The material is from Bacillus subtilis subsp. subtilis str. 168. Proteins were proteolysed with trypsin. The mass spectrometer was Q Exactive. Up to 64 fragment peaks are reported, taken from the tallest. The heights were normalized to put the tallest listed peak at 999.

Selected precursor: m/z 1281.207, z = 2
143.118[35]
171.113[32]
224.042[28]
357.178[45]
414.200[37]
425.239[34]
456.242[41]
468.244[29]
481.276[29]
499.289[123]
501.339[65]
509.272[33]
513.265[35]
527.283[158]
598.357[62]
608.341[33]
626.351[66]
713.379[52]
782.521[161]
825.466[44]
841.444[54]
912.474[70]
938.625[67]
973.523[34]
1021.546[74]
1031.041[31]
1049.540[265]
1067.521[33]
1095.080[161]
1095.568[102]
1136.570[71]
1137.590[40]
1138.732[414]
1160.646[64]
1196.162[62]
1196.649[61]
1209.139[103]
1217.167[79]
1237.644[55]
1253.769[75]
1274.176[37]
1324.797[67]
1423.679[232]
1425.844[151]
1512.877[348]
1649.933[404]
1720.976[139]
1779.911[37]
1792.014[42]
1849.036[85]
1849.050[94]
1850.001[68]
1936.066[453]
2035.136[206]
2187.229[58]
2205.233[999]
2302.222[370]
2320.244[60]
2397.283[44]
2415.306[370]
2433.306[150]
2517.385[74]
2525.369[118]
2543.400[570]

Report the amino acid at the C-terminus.
K, that is, lysine.

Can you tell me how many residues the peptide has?
Its length is 26 residues.

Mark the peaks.
501.34 -> y4 | 782.52 -> y7 | 938.63 -> y8 | 1138.73 -> y10 | 1253.77 -> y11 | 1324.80 -> y12 | 1425.84 -> y13 | 1512.88 -> y14 | 1649.93 -> y15 | 825.47 -> y15++ | 1720.98 -> y16 | 1792.01 -> y17 | 1849.04 -> y18 | 1936.07 -> y19 | 2035.14 -> y20 | 2205.23 -> y22 | 2320.24 -> y23 | 1160.65 -> y23++ | 1196.16 -> y24++ | 171.11 -> b2 | 357.18 -> b4 | 414.20 -> b5 | 527.28 -> b6 | 626.35 -> b7 | 713.38 -> b8 | 841.44 -> b10 | 912.47 -> b11 | 1049.54 -> b12 | 1136.57 -> b13 | 1423.68 -> b16 | 1779.91 -> b19 | 1031.04 -> b22++ | 1095.08 -> b23++ | 2302.22 -> b24 | 2415.31 -> b25 | 2187.23 -> y22-H2O | 509.27 -> b6-H2O | 608.34 -> b7-H2O | 2397.28 -> b25-H2O | 143.12 -> a2 | 499.29 -> a6 | 598.36 -> a7 | 1021.55 -> a12

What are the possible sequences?
GLADGLVSGAAHSTADTVRPALQIIK
Match confidence: very high, 99%